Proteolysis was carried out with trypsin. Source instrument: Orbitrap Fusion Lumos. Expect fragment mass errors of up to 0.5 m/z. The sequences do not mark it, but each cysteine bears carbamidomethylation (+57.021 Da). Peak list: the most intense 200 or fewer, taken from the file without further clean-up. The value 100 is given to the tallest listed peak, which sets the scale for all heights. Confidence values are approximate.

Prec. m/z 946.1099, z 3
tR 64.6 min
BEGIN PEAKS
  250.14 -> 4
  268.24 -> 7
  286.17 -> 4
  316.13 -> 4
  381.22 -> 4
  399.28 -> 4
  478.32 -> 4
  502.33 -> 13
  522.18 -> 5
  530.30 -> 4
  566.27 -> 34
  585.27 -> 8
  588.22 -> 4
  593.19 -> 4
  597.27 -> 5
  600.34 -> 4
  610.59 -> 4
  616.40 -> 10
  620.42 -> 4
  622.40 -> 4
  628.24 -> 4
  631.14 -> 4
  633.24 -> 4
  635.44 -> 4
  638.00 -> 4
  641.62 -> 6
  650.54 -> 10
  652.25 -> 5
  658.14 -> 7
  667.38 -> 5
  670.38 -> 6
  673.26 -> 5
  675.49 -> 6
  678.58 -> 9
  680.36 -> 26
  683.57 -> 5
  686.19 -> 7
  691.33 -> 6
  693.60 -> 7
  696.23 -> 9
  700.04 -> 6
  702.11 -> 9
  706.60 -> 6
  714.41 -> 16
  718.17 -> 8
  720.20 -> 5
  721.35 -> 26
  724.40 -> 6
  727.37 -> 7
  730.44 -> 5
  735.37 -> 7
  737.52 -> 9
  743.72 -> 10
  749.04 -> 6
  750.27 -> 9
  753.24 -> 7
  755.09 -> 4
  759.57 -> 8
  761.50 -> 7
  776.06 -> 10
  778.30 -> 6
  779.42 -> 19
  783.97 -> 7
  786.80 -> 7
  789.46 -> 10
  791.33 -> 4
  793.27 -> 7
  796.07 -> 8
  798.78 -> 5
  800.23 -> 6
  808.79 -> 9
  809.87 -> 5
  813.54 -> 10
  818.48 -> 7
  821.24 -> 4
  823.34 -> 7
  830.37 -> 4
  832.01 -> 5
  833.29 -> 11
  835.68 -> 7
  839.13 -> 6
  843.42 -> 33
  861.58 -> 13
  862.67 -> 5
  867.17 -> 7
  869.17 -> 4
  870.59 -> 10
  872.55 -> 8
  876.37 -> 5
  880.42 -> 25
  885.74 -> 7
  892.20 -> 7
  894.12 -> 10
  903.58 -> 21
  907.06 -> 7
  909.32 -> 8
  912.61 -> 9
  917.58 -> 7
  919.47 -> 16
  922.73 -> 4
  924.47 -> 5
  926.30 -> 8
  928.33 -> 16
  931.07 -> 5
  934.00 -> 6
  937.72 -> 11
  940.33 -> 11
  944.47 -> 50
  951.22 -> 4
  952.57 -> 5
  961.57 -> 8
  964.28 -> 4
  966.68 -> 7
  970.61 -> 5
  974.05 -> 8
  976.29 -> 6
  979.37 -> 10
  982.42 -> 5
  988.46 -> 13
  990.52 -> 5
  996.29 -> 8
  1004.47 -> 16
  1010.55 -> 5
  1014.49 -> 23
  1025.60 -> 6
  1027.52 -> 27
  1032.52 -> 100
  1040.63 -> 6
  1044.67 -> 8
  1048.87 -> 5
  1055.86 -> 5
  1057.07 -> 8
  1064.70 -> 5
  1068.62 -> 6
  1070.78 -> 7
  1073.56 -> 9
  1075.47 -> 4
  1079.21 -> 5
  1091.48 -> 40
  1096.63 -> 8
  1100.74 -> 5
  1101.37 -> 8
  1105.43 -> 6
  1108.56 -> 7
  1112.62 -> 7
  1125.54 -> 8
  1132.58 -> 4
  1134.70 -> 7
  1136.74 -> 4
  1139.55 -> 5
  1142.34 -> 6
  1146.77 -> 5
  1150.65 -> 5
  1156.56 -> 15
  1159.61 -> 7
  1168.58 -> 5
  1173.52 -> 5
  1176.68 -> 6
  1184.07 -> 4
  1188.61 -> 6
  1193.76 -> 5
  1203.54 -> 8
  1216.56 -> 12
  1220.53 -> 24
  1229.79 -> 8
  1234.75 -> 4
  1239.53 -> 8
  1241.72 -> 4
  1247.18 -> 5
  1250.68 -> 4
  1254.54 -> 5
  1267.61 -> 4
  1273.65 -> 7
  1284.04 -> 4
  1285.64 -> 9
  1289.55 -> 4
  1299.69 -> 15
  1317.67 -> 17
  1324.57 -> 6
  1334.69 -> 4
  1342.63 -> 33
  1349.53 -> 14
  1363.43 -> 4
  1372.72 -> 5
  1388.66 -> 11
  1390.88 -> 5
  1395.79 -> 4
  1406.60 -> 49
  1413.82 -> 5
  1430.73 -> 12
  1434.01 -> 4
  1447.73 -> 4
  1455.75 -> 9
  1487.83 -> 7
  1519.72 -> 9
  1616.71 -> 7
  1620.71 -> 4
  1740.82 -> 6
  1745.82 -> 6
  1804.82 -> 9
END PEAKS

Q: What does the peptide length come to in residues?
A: The peptide has 25 residues.

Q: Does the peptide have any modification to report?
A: Yes (oxidation on M24).

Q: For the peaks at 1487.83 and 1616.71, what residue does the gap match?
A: The gap is 128.88, which matches glutamate (E), residue mass 129.04.

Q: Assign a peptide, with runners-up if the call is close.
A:
1) AKYDGGEPTIPSTIGEEFTYNPFM[+15.9949]R (near certain)

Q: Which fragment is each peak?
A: 1032.52 b10, 1406.60 y11, 1091.48 y8, 566.27 y4, 843.42 y6, 680.36 y5, 721.35 b7, 1220.53 y9, 1014.49 b10-18, 1317.67 b13, 919.47 b9, 1299.69 b13-18, 1349.53 y10, 988.46 b19-18^2, 1430.73 b14, 1216.56 b12, 1388.66 y11-18, 940.33 precursor-18^3, 650.54 b13-18^2, 894.12 y15-18^2, 1804.82 y15, 1073.56 y8-18, 1519.72 y12, 808.79 b16^2, 1616.71 b16, 1487.83 b15, 818.48 b8, 1745.82 b17, 478.32 b4, 1620.71 y13